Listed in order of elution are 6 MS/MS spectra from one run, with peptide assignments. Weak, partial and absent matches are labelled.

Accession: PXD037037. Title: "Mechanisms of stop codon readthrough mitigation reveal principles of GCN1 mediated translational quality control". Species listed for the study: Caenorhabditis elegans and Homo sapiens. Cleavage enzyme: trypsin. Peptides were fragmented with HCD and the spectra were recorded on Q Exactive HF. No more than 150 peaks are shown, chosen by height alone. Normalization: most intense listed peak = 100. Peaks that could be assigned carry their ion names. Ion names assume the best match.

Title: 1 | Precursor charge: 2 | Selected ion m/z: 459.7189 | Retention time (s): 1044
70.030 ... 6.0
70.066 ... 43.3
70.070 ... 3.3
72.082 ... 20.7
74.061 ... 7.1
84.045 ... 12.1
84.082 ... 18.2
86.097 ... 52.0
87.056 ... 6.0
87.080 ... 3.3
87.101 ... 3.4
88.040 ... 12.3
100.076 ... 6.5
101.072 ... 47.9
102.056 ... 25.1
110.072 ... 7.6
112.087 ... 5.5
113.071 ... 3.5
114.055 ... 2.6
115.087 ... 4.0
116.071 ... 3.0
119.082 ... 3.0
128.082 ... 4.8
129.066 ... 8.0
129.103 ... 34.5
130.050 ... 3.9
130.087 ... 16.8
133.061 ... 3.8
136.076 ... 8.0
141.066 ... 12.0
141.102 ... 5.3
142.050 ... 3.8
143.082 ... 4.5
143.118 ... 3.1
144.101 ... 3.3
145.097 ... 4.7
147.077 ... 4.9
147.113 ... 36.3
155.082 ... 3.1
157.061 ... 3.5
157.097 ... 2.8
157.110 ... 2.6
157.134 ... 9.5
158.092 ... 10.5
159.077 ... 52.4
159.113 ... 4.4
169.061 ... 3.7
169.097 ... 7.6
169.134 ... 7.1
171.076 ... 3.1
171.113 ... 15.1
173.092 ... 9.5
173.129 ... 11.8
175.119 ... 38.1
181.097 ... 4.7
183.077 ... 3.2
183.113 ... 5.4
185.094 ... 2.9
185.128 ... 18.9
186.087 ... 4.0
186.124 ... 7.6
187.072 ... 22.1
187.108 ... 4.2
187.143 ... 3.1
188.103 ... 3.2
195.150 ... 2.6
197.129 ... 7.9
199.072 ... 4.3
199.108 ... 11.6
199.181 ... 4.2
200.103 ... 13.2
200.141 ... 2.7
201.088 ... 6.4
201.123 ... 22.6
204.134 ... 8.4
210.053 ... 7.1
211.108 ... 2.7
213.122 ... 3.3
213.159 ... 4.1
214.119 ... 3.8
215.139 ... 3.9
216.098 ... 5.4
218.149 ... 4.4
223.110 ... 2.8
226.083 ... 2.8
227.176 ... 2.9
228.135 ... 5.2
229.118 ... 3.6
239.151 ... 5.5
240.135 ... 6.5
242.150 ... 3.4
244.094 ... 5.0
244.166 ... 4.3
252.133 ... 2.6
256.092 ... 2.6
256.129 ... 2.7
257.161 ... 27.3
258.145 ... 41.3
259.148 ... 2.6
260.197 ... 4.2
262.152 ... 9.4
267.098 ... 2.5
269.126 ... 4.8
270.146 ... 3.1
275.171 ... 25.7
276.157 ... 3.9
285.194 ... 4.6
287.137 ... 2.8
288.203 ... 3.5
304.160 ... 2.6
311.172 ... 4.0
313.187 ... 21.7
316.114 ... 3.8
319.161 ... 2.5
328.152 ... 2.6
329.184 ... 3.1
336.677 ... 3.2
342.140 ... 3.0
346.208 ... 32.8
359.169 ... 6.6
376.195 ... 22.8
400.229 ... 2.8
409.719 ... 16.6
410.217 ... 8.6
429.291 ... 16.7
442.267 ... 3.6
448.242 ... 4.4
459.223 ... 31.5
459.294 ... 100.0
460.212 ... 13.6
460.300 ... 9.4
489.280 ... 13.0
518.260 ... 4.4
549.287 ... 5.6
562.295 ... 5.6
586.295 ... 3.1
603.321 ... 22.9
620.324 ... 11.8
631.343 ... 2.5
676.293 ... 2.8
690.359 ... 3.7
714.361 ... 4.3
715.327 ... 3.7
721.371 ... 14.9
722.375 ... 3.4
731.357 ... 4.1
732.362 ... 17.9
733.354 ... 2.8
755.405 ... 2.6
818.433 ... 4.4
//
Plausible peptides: no confident match
Precursor neutral mass: 917.423 Da

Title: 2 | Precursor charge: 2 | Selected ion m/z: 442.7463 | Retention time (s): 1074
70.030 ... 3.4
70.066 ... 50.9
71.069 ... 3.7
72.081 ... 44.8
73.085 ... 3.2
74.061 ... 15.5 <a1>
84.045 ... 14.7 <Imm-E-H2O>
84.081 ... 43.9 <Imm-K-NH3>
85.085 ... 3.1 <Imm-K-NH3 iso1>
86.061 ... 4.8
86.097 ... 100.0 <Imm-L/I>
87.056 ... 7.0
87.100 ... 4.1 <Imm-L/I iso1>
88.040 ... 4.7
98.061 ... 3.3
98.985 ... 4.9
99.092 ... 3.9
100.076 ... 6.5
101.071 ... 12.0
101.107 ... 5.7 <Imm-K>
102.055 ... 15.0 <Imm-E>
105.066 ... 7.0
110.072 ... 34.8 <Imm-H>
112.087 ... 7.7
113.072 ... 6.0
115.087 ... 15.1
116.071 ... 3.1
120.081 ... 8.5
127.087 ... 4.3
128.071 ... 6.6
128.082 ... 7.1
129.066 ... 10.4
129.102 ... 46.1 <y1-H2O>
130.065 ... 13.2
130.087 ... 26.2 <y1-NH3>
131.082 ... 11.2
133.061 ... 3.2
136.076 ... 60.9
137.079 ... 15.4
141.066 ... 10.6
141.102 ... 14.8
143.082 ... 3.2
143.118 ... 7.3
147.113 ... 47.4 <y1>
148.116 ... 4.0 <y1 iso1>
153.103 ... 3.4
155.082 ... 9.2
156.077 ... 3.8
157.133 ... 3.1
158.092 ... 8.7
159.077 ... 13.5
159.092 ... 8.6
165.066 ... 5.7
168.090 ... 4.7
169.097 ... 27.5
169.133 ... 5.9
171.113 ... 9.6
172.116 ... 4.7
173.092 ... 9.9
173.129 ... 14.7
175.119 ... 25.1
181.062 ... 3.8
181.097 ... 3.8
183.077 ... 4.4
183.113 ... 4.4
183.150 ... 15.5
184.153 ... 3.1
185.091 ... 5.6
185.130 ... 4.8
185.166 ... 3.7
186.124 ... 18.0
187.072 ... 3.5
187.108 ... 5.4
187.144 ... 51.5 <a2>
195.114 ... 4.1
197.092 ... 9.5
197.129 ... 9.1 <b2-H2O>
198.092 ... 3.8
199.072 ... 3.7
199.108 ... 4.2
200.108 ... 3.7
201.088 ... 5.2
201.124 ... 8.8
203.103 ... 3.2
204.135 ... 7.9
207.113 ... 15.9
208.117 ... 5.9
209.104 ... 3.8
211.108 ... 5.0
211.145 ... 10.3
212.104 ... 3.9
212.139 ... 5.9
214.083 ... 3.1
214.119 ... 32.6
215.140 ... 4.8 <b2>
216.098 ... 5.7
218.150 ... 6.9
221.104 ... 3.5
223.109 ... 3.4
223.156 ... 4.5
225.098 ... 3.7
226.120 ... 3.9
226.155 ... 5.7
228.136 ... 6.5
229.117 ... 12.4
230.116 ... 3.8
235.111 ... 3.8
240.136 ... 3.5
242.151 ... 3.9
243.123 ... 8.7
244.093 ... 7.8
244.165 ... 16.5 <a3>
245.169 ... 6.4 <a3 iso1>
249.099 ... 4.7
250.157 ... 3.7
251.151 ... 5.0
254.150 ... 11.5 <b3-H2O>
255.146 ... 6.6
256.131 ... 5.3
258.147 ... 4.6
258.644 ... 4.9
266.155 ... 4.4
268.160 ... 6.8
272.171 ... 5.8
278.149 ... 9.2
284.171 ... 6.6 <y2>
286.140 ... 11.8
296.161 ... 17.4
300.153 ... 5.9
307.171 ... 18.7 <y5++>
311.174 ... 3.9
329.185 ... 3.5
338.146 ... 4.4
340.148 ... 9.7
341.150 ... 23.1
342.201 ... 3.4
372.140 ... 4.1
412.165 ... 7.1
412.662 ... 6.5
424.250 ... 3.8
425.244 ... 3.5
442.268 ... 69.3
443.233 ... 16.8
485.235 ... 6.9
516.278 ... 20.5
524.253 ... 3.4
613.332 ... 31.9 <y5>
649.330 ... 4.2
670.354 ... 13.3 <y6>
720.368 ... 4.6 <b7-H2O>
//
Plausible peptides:
- TIGELSHK, probability 30%
Precursor neutral mass: 883.478 Da

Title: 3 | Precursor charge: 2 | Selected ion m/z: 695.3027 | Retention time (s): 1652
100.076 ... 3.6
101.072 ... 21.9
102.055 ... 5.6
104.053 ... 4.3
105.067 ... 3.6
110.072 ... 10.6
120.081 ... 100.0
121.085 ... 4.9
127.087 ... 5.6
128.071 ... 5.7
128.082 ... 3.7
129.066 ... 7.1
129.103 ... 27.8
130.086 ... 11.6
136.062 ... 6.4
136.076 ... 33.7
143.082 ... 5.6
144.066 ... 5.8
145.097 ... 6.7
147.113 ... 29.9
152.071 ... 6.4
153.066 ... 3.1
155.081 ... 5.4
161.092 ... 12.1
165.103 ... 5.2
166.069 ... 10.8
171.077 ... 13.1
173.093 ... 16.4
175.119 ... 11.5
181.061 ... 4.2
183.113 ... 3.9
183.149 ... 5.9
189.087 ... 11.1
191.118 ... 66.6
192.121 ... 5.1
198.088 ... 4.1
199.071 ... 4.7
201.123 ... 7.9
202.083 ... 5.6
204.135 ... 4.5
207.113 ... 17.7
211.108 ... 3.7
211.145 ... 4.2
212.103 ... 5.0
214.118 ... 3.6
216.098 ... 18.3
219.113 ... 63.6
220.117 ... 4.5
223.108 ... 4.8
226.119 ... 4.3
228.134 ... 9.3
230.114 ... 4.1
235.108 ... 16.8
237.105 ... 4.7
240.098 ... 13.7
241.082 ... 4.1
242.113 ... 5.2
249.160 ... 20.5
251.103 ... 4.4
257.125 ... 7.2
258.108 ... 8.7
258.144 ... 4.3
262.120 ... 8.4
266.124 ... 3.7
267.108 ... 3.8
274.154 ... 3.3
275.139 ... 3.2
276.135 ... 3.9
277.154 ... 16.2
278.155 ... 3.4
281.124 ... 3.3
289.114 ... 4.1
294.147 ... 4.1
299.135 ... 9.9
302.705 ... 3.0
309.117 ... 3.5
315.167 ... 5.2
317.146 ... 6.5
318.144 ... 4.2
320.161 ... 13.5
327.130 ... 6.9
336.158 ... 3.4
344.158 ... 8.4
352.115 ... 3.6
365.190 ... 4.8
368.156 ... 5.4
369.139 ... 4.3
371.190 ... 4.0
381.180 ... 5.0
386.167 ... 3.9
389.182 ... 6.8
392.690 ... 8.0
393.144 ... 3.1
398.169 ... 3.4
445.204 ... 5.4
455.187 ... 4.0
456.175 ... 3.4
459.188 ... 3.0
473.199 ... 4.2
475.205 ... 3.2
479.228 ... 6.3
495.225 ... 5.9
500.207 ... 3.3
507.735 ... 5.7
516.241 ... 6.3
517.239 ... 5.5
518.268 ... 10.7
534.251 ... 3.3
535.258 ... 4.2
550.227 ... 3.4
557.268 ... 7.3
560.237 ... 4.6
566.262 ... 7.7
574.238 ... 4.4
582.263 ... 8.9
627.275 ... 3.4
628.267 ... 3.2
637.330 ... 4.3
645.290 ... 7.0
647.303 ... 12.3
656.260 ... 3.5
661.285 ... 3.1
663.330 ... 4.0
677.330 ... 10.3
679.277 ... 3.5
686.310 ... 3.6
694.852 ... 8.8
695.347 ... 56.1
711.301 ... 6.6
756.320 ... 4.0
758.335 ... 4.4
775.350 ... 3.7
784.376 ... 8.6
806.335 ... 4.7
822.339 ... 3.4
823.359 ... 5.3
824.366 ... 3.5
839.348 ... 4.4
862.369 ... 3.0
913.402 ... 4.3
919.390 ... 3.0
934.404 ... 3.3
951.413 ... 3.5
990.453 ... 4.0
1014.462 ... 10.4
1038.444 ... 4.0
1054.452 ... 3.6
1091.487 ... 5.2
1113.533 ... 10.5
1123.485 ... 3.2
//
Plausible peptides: no confident match
Precursor neutral mass: 1388.591 Da

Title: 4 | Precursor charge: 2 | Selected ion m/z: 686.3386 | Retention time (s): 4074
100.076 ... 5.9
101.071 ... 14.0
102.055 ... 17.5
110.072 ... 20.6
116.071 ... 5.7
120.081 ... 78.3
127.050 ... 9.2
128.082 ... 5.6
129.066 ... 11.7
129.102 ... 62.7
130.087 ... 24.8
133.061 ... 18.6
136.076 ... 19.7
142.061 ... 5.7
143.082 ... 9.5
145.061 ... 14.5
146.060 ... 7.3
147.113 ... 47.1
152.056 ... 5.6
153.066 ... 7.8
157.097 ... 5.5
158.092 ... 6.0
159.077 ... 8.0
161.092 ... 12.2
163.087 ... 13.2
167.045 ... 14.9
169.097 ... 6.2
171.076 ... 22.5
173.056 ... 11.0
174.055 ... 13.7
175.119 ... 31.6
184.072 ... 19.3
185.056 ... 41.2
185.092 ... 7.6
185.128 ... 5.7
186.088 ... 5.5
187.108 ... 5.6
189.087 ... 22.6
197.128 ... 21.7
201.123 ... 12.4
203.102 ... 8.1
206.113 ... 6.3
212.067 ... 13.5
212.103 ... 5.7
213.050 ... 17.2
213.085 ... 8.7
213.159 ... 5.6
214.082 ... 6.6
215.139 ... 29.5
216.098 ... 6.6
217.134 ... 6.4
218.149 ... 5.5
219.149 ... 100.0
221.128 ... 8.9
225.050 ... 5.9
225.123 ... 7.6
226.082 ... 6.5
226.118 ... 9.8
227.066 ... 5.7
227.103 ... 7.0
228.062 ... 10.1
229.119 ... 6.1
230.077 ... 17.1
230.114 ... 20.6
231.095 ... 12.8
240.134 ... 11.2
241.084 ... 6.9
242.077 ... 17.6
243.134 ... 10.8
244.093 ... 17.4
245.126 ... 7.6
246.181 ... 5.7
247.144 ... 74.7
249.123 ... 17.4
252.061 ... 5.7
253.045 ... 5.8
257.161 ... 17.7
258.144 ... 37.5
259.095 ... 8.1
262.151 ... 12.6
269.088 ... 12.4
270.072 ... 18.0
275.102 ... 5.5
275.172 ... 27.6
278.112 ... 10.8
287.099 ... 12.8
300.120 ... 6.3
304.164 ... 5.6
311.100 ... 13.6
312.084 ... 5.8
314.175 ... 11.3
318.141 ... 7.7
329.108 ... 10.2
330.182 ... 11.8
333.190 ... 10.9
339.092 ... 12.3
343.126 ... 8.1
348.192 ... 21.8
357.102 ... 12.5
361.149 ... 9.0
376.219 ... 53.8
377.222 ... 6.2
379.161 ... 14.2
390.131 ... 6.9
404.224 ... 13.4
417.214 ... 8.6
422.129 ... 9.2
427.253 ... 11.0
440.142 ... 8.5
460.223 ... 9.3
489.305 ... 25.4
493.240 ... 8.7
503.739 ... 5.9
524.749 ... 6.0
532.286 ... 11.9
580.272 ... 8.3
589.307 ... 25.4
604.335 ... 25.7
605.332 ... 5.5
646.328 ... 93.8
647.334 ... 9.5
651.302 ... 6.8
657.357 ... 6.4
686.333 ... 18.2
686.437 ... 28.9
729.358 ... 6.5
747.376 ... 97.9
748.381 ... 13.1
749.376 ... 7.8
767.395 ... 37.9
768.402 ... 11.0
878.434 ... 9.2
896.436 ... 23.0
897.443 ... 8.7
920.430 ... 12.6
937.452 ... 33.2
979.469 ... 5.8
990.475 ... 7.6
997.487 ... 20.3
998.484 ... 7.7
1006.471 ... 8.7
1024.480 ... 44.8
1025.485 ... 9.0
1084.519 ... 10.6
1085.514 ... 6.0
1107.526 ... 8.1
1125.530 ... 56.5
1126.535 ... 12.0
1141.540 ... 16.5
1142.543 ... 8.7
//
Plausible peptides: no peptide assigned
Precursor neutral mass: 1370.663 Da

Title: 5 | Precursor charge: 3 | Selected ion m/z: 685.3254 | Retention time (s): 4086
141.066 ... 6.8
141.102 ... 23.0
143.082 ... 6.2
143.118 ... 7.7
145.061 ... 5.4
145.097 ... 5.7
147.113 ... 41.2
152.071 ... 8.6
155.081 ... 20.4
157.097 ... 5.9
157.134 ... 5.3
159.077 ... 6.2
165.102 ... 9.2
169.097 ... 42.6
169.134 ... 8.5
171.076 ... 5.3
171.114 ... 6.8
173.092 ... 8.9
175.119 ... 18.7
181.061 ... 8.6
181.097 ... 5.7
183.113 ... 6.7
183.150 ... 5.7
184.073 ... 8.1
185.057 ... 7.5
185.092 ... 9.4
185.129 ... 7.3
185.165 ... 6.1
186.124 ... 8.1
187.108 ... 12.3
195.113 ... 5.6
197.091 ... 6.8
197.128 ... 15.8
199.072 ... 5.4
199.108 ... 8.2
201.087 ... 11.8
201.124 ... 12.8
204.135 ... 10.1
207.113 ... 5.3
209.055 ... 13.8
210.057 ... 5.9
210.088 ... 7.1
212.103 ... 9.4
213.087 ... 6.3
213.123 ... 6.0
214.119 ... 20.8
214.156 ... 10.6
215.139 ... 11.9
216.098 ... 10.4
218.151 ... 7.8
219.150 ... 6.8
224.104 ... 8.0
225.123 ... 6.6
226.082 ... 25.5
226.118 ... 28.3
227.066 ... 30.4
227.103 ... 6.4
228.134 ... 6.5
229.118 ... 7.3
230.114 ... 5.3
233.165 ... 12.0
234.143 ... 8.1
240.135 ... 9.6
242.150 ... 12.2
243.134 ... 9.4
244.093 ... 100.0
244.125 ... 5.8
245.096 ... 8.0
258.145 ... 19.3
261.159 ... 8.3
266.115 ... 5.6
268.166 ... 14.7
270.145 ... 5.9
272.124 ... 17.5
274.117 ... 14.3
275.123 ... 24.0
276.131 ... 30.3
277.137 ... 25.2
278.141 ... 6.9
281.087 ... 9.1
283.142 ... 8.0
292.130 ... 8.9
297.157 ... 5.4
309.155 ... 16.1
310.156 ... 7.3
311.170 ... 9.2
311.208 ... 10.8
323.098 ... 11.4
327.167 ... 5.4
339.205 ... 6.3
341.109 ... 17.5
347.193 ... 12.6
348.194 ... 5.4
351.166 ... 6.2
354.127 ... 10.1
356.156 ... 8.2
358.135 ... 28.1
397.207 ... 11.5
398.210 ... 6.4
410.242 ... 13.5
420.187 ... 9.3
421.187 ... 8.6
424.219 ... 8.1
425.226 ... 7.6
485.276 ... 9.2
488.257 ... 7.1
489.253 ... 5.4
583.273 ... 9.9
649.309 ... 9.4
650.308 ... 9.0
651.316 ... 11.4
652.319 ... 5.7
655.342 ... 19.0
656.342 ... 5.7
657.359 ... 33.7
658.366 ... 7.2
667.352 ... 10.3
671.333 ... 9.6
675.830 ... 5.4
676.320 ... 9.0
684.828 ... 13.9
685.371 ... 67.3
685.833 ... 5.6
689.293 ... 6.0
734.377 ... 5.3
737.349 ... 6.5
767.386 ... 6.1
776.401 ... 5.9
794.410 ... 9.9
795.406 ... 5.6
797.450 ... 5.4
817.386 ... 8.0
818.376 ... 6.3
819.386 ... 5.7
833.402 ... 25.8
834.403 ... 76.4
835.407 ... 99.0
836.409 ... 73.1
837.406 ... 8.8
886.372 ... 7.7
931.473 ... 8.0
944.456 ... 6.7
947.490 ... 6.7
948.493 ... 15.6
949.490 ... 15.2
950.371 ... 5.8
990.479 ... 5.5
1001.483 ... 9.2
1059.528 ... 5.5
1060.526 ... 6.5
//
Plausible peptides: not identified
Precursor neutral mass: 2052.954 Da

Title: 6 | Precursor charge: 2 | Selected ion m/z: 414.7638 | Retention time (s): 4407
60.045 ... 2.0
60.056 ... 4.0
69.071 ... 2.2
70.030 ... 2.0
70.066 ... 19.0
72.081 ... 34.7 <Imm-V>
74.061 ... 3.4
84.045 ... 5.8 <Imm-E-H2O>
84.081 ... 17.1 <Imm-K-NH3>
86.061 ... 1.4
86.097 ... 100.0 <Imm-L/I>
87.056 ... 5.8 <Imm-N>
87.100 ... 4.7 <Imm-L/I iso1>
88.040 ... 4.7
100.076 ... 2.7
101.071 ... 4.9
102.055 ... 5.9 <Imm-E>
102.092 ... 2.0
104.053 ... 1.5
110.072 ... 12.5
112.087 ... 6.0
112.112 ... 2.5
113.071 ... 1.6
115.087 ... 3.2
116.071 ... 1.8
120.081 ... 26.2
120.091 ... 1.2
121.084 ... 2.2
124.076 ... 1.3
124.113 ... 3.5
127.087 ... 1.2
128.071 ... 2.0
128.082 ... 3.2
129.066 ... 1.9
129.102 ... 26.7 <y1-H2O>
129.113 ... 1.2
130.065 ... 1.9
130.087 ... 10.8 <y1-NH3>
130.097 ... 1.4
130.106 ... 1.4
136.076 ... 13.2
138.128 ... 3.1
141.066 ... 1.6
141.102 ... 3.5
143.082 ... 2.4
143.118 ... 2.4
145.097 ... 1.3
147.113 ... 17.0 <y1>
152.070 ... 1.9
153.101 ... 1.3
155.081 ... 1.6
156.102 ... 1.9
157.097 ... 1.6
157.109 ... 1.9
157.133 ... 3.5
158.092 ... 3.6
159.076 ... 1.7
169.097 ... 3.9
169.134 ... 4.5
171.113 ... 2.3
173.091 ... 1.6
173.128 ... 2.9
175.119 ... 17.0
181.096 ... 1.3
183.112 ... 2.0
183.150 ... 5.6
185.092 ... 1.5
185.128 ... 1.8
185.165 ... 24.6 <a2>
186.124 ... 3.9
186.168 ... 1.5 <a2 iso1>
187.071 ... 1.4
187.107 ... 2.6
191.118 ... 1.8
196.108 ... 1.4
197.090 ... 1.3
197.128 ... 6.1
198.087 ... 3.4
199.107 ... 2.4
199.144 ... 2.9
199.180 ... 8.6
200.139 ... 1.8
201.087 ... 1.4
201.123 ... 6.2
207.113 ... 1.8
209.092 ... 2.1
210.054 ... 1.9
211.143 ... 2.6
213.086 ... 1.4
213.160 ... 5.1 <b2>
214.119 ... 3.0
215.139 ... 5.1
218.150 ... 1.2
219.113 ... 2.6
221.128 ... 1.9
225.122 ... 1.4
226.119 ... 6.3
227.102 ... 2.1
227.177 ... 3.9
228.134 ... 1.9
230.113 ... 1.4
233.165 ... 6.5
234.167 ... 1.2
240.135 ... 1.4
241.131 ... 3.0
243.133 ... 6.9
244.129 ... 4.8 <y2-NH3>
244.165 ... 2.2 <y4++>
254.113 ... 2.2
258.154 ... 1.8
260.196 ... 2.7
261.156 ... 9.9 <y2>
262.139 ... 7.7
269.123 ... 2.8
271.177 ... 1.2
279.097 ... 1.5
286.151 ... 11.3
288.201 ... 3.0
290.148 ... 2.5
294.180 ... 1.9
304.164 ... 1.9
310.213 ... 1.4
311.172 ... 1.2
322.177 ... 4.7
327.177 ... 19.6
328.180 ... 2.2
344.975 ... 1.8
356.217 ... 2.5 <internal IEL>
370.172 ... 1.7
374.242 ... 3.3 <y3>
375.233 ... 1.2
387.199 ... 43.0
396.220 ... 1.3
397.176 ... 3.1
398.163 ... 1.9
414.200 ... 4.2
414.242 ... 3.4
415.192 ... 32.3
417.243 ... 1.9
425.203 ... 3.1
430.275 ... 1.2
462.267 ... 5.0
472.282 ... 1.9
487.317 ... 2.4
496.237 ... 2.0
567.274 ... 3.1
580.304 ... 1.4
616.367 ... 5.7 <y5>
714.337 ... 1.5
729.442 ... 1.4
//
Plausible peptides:
- VIELINK, probability 25%
- VIELLNK, probability 25%
- VLELINK, probability 25%
Precursor neutral mass: 827.513 Da